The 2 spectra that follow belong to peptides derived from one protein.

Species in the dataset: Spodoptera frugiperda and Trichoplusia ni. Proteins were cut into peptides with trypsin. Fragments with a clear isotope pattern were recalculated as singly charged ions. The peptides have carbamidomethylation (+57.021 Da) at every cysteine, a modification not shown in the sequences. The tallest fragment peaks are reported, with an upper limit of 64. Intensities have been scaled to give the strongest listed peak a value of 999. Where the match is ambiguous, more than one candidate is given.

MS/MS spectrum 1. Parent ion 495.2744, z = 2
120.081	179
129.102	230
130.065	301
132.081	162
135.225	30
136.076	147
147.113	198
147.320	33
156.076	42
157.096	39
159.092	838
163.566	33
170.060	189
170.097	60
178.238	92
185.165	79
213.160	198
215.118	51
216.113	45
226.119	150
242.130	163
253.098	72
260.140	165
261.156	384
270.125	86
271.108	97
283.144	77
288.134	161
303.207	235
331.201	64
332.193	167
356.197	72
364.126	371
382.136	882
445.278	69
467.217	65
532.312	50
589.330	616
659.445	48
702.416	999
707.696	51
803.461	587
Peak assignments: 147.113: y1 +K, 261.156: y2 +N, 332.193: y3 +A, 445.278: y4 +L, 532.312: y5 +S, 589.330: y6 +G, 702.416: y7 +L, 803.461: y8 +T, 288.134: b2 +WT, 129.102: y1-H2O, 270.125: b2-H2O, 260.140: a2, 159.092: immonium W
Putative IDs: {"WTLGSLANK": "99%"}

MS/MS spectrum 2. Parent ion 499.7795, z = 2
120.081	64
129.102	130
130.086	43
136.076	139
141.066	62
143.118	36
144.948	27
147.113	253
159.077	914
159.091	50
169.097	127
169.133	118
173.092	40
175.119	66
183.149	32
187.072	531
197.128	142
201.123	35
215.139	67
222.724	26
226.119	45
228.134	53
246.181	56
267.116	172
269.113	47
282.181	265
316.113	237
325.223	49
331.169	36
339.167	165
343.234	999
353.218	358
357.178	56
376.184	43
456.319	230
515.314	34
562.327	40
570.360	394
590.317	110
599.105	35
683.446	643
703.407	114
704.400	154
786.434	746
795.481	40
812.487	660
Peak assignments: 147.113: y1 +K, 246.181: y2 +V, 343.234: y3 +P, 456.319: y4 +L, 570.360: y5 +N, 683.446: y6 +L, 812.487: y7 +E, 187.072: b2 +DA, 316.113: b3 +E, 129.102: y1-H2O, 130.086: y1-NH3, 325.223: y3-H2O, 159.077: a2, 169.133: internal PV-CO, 197.128: internal PV, 228.134: internal LN, 339.167: internal ELN-H2O, 357.178: internal ELN
Putative IDs: {"DAELNLPVK": "99%"}

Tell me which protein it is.
WD repeat-containing protein 75 (LOC113498556, A0A7E5W192, Trichoplusia ni).

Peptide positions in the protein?
WTLGSLANK (281-289), DAELNLPVK (568-576).

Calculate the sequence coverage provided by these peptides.
The protein has 899 residues and they cover 18 of them (2%).